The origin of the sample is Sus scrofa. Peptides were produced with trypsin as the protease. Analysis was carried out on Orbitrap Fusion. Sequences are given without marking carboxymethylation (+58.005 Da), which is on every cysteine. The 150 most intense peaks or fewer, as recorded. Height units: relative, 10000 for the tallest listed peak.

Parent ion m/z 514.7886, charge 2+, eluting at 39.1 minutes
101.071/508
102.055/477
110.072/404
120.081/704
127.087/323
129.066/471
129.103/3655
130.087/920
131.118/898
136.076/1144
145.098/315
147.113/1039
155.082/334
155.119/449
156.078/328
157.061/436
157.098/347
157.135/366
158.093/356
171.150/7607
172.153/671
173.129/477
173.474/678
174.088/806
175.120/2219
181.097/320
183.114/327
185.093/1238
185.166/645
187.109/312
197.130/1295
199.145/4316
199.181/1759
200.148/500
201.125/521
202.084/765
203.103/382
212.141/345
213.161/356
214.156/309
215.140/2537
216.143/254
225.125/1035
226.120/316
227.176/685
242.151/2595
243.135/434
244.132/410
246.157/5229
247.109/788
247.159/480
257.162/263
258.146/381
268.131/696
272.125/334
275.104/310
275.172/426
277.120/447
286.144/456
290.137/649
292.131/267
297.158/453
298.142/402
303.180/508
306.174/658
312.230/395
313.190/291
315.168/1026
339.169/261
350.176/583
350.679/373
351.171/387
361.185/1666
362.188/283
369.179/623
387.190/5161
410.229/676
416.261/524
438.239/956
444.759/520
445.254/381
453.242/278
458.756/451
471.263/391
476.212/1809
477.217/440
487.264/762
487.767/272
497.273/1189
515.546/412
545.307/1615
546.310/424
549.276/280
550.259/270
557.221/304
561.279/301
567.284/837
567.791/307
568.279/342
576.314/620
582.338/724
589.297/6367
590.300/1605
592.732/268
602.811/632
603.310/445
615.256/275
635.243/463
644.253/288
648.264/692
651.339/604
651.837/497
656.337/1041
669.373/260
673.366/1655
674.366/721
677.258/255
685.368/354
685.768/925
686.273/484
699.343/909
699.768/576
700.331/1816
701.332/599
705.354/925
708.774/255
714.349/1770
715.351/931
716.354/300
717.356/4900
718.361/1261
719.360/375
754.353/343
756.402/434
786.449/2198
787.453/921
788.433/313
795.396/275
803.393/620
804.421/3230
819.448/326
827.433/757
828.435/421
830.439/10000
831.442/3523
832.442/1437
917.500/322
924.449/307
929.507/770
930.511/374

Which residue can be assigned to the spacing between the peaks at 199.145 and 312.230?
The difference is 113.085, which corresponds to leucine or isoleucine (L/I), residue mass 113.084.

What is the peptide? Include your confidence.
VVLQIDN[Deamidated]AR
How sure: firm

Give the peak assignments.
175.120,y1
246.157,y2
361.185,y3
476.212,y4
589.297,y5
717.356,y6
830.439,y7
929.507,y8
199.145,b2
312.230,b3
158.093,y1-NH3
286.144,y5-H2O++
699.343,y6-H2O
700.331,y6-NH3
350.176,y6-H2O++
171.150,a2
185.166,internal VL-CO
213.161,internal VL
214.156,internal LQ-CO
242.151,internal LQ
101.071,Imm-Q
172.153,a2 iso1
200.148,b2 iso1
247.159,y2 iso1
350.679,y6-H2O++ iso1
362.188,y3 iso1
477.217,y4 iso1
590.300,y5 iso1
701.332,y6-NH3 iso1
718.361,y6 iso1
719.360,y6 iso2
831.442,y7 iso1
832.442,y7 iso2
930.511,y8 iso1

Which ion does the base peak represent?
The peak at m/z 830.439 is assigned to y7, which represents the last 7 residues (LQIDNAR), charge 1+.